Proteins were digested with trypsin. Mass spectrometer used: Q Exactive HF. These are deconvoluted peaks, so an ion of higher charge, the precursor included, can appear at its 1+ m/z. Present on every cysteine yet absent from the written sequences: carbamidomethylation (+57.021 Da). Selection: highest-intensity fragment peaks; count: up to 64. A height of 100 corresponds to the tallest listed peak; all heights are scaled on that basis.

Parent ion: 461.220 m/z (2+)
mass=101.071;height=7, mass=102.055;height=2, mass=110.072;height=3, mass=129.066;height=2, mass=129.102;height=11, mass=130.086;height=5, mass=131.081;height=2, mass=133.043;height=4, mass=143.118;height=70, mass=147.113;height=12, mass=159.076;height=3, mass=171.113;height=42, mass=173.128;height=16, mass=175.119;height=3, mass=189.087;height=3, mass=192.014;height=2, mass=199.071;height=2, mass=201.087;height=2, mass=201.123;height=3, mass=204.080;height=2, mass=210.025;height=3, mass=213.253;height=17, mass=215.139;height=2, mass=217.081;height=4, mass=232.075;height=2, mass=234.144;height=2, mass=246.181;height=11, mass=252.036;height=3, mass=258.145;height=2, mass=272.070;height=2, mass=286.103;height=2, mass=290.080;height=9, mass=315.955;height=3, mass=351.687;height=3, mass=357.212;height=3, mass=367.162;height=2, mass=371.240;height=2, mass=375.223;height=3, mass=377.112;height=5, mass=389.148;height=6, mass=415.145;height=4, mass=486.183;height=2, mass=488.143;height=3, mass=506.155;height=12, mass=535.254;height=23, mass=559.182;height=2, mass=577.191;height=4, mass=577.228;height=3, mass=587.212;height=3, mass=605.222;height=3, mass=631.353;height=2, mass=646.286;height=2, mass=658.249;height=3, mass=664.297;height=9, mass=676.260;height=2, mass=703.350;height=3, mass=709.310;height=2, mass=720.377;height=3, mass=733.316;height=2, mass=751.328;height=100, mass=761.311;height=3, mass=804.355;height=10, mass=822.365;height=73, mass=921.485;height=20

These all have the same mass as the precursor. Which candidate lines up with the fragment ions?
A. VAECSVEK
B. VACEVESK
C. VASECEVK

Candidate C: VASECEVK. Ion matches (b and y): 6 for A, 5 for B and 10 for C.

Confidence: very high
Fragment matches: 102.055 (imm. E), 129.102 (y1-H2O+), 130.086 (y1-NH3+), 131.081 (internal AS-CO), 133.043 (imm. C(cam)), 143.118 (a2+), 147.113 (y1+), 159.076 (internal AS), 171.113 (b2+), 189.087 (internal SE-CO), 199.071 (internal SE-H2O), 217.081 (internal SE), 246.181 (y2+), 258.145 (b3+), 272.070 (internal EC-H2O), 290.080 (internal EC), 357.212 (y3-H2O+), 367.162 (y6-H2O++), 375.223 (y3+), 377.112 (internal SEC), 389.148 (internal CEV), 506.155 (internal SECE), 535.254 (y4+), 646.286 (y5-H2O+), 658.249 (b6-H2O+), 664.297 (y5+), 676.260 (b6+), 733.316 (y6-H2O+), 751.328 (y6+), 804.355 (y7-H2O+), 822.365 (y7+)